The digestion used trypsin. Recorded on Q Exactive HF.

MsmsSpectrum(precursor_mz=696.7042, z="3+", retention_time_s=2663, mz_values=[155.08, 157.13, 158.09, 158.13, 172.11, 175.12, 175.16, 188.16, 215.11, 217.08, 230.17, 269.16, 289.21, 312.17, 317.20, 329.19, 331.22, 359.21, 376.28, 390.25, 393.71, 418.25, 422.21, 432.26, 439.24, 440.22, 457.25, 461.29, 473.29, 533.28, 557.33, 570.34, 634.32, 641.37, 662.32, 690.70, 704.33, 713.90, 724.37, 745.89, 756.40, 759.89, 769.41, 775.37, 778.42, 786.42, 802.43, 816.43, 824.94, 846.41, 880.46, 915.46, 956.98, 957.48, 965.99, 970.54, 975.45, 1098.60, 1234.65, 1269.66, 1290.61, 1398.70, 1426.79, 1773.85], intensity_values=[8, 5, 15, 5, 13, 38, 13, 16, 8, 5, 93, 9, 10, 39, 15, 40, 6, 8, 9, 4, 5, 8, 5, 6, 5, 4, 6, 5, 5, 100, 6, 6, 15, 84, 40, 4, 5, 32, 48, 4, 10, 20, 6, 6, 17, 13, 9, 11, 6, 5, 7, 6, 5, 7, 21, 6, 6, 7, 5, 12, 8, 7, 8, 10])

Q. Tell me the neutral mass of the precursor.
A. 2087.091 Da, where the mass equals 3 times (m/z − 1.00728).

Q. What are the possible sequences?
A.
1. (tmt)-STDEPSEK(tmt)DALQPGR: 99%

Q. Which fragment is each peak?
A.
- 155.08: int(PG)
- 158.09: y1-NH3
- 175.12: y1
- 215.11: y2-NH3
- 217.08: int(TD)
- 230.17: tag ion
- 289.21: a1
- 312.17: y3-NH3
- 317.20: b1
- 329.19: y3
- 390.25: a2
- 418.25: b2
- 439.24: y4-H2O
- 440.22: y4-NH3
- 457.25: y4
- 473.29: int(K(tmt)D)
- 533.28: b3
- 557.33: y8++
- 570.34: y5
- 634.32: a4
- 641.37: y6
- 662.32: b4
- 690.70: p-H2O+++
- 713.90: y11++
- 724.37: b9++
- 756.40: y7
- 759.89: b10++
- 769.41: y12-H2O++
- 778.42: y12++
- 786.42: int(PSEK(tmt)D)
- 816.43: b11++
- 846.41: b6
- 880.46: b12++
- 975.45: b7
- 1426.79: y11

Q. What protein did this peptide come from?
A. Fructose-1,6-bisphosphatase 1 (Fbp1, Q9QXD6), residues 144 to 158.

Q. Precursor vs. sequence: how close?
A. The calculated m/z comes out at 696.7040, for an error of +0.3 ppm.

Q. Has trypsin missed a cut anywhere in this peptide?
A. The peptide has 1, after K8.

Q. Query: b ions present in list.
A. b1, b2, b3, b4, b6, b7, b9, b10, b11 and b12.